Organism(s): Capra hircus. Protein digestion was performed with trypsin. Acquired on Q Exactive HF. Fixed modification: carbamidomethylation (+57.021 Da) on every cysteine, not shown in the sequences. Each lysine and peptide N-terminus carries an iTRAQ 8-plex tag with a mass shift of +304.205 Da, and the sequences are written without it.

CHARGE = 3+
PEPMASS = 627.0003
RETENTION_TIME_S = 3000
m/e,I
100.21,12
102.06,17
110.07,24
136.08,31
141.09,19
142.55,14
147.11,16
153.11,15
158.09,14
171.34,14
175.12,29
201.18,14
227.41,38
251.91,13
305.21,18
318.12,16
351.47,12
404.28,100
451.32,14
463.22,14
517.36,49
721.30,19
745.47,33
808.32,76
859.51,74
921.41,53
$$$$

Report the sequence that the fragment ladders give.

The neutral mass calculated from the precursor m/z 627.0003 and charge 3+ is 1877.979 Da.

From a start of water plus a proton (19.018), the y ions read from the C-terminal end:
y1 175.12: +156.10 = R
y3 463.22: +288.10 = a gap (could be C(+57.02) + Q, in either order)
y5 721.30: +258.08 = a gap consistent with E + E
y6 808.32: +87.02 = S
y7 921.41: +113.09 = L/I
Spacing between the final y ion and MH+: 957.58 = a gap (residues unknown)

Starting from a proton (1.007), the b series reads from the N-terminus:
b1 404.28: +403.27 = V with the terminal +304.21
b2 517.36: +113.08 = L/I
b4 745.47: +228.11 = a gap (could be D + L/I, or E + V, or M + P, in either order)
b5 859.51: +114.04 = N

From b 859.51, y 921.41 and the neutral mass: 99.07 = V

The steps fix VL[228.11]NVLS[258.08][288.10]R, where a mass stands for residues that they leave open. L is written for L/I.

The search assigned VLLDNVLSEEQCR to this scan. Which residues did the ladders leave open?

LD accounts for the 228.11 gap (calc. 228.111).
EE accounts for the 258.08 gap (calc. 258.085).
QC[Carbamidomethyl] accounts for the 288.10 gap (calc. 288.089).
Total: 1877.982 Da calculated, 1877.979 Da from the precursor.

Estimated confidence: near certain, 99%
Fragment ions: 102.06 [immonium E], 158.09 [y1-NH3], 175.12 [y1], 305.21 [tag ion], 318.12 [y2-NH3], 404.28 [b1], 463.22 [y3], 517.36 [b2], 721.30 [y5], 745.47 [b4], 808.32 [y6], 859.51 [b5], 921.41 [y7]